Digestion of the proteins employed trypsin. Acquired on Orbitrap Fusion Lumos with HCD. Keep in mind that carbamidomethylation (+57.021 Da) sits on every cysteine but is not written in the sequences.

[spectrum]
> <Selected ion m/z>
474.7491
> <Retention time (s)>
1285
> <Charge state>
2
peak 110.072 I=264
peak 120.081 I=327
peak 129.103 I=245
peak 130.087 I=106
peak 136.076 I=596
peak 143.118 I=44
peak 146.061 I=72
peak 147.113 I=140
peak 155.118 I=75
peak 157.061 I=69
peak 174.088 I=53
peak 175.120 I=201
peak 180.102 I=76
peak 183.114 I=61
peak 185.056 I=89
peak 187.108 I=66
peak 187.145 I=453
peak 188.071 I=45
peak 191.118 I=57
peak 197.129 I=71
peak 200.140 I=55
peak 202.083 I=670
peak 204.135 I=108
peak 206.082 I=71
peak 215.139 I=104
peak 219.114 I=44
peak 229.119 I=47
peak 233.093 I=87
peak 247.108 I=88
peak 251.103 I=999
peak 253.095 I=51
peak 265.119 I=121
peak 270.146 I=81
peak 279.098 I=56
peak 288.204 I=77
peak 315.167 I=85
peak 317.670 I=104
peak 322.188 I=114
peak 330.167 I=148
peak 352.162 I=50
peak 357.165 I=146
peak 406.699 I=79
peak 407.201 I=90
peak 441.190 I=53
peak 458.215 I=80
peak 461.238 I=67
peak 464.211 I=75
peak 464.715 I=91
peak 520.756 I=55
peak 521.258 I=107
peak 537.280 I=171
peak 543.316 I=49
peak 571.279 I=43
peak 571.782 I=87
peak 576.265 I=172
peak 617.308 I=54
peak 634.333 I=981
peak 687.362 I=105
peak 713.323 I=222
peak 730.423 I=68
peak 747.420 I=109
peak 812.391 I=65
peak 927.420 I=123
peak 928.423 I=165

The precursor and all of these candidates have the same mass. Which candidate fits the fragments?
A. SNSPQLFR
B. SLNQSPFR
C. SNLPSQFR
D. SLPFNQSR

Selected: C, SNLPSQFR. Matched b and y ions per candidate: 4 for A, 5 for B, 8 for C and 1 for D.

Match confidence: 0.98
Matched peaks: 120.081 [imm F], 174.088 [a2], 175.120 [y1], 185.056 [b2-NH3], 202.083 [b2], 315.167 [b3], 317.670 [y5++], 322.188 [y2], 537.280 [y4], 617.308 [y5-NH3], 634.333 [y5], 747.420 [y6]
Another precursor seems to contribute: DYTLDVHDEQGK (3+), giving 147.113 [y1], 204.135 [y2], 279.098 [b2], 461.238 [y4], 576.265 [y5], 713.323 [y6], 812.391 [y7], 927.420 [y8]